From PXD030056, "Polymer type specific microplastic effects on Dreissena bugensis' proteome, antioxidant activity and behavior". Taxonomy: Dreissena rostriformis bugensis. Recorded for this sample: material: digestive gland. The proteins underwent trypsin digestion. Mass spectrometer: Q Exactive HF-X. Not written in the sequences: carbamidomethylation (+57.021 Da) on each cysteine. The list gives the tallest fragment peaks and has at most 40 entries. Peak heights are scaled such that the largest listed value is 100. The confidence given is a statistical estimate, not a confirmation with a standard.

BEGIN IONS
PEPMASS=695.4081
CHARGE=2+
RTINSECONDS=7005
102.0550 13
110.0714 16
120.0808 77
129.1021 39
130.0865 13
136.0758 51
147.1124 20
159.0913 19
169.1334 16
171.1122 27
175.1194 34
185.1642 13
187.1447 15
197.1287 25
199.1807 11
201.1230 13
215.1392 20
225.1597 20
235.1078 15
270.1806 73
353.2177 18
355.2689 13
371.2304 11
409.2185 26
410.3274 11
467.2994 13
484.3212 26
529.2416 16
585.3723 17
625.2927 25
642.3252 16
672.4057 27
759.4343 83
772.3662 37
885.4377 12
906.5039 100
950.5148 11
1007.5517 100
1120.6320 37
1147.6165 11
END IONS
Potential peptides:
1) IGVITFSSTPVLR (confidence 0.99)
Modifications: none
Formula: C64H108N16O18
Monoisotopic mass: 1388.8028 Da
Precursor error: -0.8 ppm
Cleavages seen: 9 of 12
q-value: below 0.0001
Protein: VWFA domain-containing protein (DPMN_103813, A0A9D4K2S5)
Residues: 310-322
Order taken from the database: I1-G2, P10-L12
Assignments: 120.0808 is immonium F | 169.1334 is internal-PV-CO | 171.1122 is b2 | 175.1194 is y1 | 187.1447 is internal-IT-CO | 197.1287 is internal-PV | 215.1392 is internal-IT | 235.1078 is internal-FS | 270.1806 is b3 | 371.2304 is internal-GVIT | 467.2994 is y4-NH3 | 484.3212 is b5 | 585.3723 is y5 | 672.4057 is y6 | 759.4343 is y7 | 906.5039 is b9 | 1007.5517 is y9 | 1120.6320 is y10